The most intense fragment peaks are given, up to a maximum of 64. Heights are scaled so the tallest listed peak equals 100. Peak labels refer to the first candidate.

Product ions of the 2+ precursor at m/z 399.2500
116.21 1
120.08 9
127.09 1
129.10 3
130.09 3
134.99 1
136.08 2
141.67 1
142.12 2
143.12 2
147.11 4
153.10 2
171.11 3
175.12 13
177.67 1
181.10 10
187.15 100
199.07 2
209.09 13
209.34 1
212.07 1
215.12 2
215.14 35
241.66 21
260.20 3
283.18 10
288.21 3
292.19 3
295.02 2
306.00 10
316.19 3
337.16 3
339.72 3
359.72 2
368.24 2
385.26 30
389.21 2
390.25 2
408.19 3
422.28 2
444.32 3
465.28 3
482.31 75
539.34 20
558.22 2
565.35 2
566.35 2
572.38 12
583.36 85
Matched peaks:
a2: 187.15
y5: 583.36
y4: 482.31
b2: 215.14
y3: 385.26
y4²⁺: 241.66
y1: 175.12
y5-H2O²⁺: 283.18
y6-H2O²⁺: 339.72
y4-NH3: 465.28
y2: 288.21
y5²⁺: 292.19
b3: 316.19
precursor-H2O²⁺: 390.25
y3-NH3: 368.24
Potential peptides: {"TLTPPLR": 0.98}
Modified residues: none; Formula: C36H64N10O10; Error: +6.0 ppm; Species: Homo sapiens

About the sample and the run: The sample was sourced from Homo sapiens. Enzymatic digestion was performed using trypsin. Ions fragmented via HCD.